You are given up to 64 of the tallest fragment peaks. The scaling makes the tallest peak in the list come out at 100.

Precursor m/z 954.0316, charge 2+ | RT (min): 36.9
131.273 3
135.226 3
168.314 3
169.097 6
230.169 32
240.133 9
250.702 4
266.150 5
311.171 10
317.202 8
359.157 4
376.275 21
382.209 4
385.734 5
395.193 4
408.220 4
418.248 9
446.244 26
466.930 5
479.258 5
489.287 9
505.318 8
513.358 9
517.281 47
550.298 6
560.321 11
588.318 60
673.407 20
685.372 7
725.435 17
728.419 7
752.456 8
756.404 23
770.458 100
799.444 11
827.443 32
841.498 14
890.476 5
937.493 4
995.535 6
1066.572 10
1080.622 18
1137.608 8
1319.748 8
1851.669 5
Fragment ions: 169.097 internal AP, 230.169 whole tag, 240.133 internal AAP, 266.150 internal APP, 311.171 internal AAPA, 317.202 b1, 376.275 y1, 395.193 internal PPAE, 418.248 a2, 446.244 b2, 479.258 internal PAAPAA, 489.287 a3, 505.318 y2, 517.281 b3, 560.321 a4, 588.318 b4, 673.407 y4, 685.372 b5, 752.456 y5-H2O, 756.404 b6, 770.458 y5, 799.444 a7, 827.443 b7, 841.498 y6, 995.535 b9, 1066.572 b10, 1080.622 y9, 1137.608 b11, 1319.748 y12
First choice: [TMT6plex]-SEAAPAAPAAAPPAEK[TMT6plex]
Reliability: almost certain
Alternative assignments: none
Formula: C79[13C]8H141N19[15N]2O26
Theoretical neutral mass: 1906.0566 Da
Error: -4.2 ppm
Matched intensity: 86%
Bonds covered: 13 of 15
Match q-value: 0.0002
Source protein: Histone H1.2 (H1-2, P15864)
Location: 2-17
Organism: Mus musculus
Observed mass: 1906.049 Da
Stretches of unproven order: P8-A9, P13-A14

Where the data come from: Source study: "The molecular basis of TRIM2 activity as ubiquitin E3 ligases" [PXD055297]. Species in the dataset: Homo sapiens and Mus musculus. Conditions of this sample: method: TMT isobaric labelling, high pH reversed-phase fractionation, nanoLC-MS/MS DDA; fraction: fraction 7. Proteins were digested with trypsin. Fragmented using HCD.